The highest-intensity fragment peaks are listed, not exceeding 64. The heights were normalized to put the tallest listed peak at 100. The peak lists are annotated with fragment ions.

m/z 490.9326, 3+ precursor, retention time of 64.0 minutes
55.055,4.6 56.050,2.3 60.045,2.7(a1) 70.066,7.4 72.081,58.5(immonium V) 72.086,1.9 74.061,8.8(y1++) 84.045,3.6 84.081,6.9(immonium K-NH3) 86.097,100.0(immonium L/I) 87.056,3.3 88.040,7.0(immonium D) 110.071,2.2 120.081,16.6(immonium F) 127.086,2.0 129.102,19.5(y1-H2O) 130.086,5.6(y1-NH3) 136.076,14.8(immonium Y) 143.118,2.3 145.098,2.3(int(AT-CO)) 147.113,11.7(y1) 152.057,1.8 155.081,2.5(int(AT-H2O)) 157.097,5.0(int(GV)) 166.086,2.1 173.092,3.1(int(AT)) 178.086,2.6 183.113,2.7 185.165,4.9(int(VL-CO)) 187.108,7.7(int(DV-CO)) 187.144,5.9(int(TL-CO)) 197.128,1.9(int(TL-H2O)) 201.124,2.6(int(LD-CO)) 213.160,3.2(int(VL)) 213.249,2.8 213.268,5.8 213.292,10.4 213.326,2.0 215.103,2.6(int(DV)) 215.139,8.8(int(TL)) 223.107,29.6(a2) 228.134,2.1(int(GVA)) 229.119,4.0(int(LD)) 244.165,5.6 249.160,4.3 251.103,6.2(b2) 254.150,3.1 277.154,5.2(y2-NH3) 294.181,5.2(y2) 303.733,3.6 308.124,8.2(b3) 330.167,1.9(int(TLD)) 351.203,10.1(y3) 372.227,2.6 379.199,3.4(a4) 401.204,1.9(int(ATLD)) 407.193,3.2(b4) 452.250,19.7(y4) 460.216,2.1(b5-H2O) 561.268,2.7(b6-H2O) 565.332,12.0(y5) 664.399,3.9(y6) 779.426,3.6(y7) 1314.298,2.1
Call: SYGVATLDVLTGFK
Certainty: near certain, 99%
Modified residues: none
Chemical formula: C68H107N15O21
Monoisotopic mass: 1469.7766 Da
Cleavages seen: 10 of 13
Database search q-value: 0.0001

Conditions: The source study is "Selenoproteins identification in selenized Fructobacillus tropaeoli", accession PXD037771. Organism: Fructobacillus tropaeoli. Conditions of this sample: strain: CRL 2034; material: cell-free extract; medium: MRSf; time: 24 h growth; extract: size-exclusion chromatography selenium peak fraction, trypsin digest. Digestion of the proteins employed trypsin. Recorded with HCD fragmentation (instrument: Q Exactive HF).